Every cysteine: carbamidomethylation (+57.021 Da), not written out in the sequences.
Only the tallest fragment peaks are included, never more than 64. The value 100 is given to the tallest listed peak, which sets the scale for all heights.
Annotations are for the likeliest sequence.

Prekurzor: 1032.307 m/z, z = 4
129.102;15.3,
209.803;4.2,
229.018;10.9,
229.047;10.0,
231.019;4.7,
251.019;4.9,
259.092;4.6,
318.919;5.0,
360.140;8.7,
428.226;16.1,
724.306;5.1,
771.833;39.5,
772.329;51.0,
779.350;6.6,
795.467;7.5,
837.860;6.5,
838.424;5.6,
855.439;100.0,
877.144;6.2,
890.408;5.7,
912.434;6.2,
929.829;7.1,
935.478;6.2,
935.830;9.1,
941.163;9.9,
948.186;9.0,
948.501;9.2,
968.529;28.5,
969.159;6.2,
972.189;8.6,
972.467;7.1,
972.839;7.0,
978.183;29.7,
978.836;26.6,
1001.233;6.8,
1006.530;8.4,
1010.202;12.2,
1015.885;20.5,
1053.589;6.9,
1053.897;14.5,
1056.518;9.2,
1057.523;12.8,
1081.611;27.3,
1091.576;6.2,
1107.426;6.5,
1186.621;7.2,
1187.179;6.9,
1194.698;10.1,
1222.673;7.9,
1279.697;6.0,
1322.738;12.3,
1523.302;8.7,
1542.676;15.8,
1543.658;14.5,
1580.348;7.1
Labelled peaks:
428.226,y7^2+
795.467,b14^2+
838.424,y7-NH3
855.439,y7
935.478,y16^2+
968.529,y8
978.183,b26^3+
1015.885,b27^3+
1053.589,b28^3+
1081.611,y9
1194.698,y10
1322.738,y11
1523.302,b27^2+
Assignment: KAGQVIRIICILSHPIKNTNDANSCQIIIPQNQVNR
Confidence: 60%
Other possibilities: something unlisted, probability 40%
Neutral mass: 4125.199 Da

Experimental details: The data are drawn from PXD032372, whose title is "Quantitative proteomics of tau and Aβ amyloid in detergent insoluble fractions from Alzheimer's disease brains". The sample was taken from Homo sapiens. Recorded for this sample: material: frontal cortex; clinical group: Alzheimer's disease. Peptides were generated by digestion with Lys-N. Instrument: Orbitrap Eclipse, HCD.